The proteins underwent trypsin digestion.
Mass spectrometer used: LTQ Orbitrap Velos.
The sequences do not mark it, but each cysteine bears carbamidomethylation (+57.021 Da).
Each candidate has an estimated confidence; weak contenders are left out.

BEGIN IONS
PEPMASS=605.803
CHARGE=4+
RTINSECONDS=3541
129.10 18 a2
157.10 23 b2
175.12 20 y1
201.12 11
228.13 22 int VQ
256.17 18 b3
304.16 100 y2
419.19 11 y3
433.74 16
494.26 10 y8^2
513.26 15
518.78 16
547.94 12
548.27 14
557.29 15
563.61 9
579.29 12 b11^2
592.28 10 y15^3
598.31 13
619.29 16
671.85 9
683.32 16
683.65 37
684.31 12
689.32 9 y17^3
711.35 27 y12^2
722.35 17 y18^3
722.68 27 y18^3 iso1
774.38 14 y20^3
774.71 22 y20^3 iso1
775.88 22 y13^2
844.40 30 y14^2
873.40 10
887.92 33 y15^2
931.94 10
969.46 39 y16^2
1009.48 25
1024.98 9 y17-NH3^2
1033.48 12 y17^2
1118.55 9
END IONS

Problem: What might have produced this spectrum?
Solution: VGVVQYSHEGTFEAIRLDDER
How sure: 99%

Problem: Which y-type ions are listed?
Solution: y1, y2, y3, y8, y12, y13, y14, y15, y16, y17, y18 and y20.

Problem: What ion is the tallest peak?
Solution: m/z 304.16: y2, the last 2 residues (ER), charge 1+.